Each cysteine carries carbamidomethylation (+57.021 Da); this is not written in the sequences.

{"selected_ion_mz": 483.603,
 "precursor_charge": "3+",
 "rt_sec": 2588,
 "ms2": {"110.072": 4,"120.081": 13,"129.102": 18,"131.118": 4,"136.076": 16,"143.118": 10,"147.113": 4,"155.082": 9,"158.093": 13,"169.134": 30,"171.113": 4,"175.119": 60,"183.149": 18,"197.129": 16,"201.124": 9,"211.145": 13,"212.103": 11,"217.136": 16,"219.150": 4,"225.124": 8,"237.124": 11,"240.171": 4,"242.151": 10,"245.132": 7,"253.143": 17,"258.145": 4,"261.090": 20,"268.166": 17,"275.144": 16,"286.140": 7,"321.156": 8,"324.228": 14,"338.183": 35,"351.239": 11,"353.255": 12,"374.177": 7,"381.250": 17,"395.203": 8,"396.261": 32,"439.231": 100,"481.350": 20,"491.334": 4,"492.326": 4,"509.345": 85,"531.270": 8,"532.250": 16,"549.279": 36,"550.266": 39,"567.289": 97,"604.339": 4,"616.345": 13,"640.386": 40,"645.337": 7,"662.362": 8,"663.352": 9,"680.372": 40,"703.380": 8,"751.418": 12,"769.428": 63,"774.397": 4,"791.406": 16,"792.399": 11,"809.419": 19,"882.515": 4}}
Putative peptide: KGPILMELQTYR (firm, 99%)
Cleavages seen: 8 of 11 | Measured neutral mass: 1447.787 Da
Assigned peaks: 175.119 (y1 +R); 338.183 (y2 +Y); 439.231 (y3 +T); 567.289 (y4 +Q); 680.372 (y5 +L); 809.419 (y6 +E); 396.261 (b4); 509.345 (b5 +L); 640.386 (b6 +M); 769.428 (b7 +E); 882.515 (b8 +L); 158.093 (y1-NH3); 321.156 (y2-NH3); 549.279 (y4-H2O); 550.266 (y4-NH3); 275.144 (y4-H2O^2); 662.362 (y5-H2O); 663.352 (y5-NH3); 791.406 (y6-H2O); 491.334 (b5-H2O); 751.418 (b7-H2O); 481.350 (a5); 155.082 (int GP); 183.149 (int PI-CO); 211.145 (int PI); 217.136 (int LM-CO); 242.151 (int LQ); 245.132 (int LM); 261.090 (int ME); 268.166 (int GPI); 324.228 (int PIL); 374.177 (int LME); 381.250 (int GPIL); 136.076 (imm(Y))

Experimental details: The sample derives from Homo sapiens. Ion dissociation was performed by HCD.